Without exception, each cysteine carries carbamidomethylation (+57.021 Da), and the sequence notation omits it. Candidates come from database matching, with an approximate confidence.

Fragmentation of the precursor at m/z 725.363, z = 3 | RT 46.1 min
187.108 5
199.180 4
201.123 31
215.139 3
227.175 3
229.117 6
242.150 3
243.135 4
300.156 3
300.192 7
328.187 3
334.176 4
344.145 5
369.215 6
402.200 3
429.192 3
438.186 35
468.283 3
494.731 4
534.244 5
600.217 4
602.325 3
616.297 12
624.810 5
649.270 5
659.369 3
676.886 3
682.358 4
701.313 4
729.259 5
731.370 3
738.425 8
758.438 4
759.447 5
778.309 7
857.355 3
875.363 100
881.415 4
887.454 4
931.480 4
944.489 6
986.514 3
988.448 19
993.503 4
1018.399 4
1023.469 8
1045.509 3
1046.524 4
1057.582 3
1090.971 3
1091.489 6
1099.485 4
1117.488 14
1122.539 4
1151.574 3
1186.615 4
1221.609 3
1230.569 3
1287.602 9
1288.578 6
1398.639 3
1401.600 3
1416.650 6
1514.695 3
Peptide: SLVSVTK[+43.0058]EGLELPEDEEEK (confidence 99%)
Calculated mass: 2173.0638 Da; Matched intensity: 68%; Bonds covered: 11 of 18; Neutral mass: 2173.067 Da
Peak annotations: 187.11 -> internal VS; 201.12 -> b2; 215.14 -> internal LE-CO; 243.14 -> internal LE; 300.16 -> internal EGL; 300.19 -> b3; 369.22 -> b4-H2O; 402.20 -> internal TK[+43.0058]E; 438.19 -> y7++; 468.28 -> b5-H2O; 494.73 -> y8++; 534.24 -> y4; 600.22 -> internal PEDEE; 649.27 -> y5; 729.26 -> internal PEDEEE; 758.44 -> b7; 778.31 -> y6; 857.36 -> y7-H2O; 875.36 -> y7; 944.49 -> b9; 988.45 -> y8; 1057.58 -> b10; 1099.49 -> y9-H2O; 1117.49 -> y9; 1186.62 -> b11; 1230.57 -> y10; 1287.60 -> y11; 1398.64 -> y12-H2O; 1416.65 -> y12

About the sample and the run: Species of origin: Homo sapiens. The sample: run type: fraction series; material: cell lysate tryptic digest; method: 2D SCX-RP UHPLC-MS/MS, short gradients; fraction: SCX 5 mM salt step. Proteins were proteolysed with trypsin. MS/MS fragmentation: HCD.